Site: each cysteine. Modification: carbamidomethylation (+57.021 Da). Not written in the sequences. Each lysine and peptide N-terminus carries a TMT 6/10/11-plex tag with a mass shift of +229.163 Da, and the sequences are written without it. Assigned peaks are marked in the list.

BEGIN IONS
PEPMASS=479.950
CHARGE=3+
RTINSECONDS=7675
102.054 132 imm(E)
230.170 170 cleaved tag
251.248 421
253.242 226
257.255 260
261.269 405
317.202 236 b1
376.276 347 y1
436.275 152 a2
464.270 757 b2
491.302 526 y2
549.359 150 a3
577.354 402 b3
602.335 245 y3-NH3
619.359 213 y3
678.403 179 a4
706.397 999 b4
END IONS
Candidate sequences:
1. SFIELQDK	99%
Modifications: only the fixed ones
Formula: C60[13C]8H110N12[15N]2O19
Matched intensity: 77%
Cleavages seen: 7 of 7
Protein: Phenylalanyl-tRNA synthetase beta chain (MGAL_10B005185, A0A8B6HDM8)
Residues: 127-134
Organism: Mytilus galloprovincialis
Order not fixed by the main ion series: none

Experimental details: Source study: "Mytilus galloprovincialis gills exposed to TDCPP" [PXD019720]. Species of origin: Mytilus galloprovincialis. The sample: run type: fraction series; material: gills; mixed conditions: control, solvent control (acetone) and TDCPP 10 µg/L at 7 and 28 days; extract: high pH reversed-phase peptide fraction; fraction: fraction 5. Enzyme: trypsin. Spectra from LTQ Orbitrap Elite.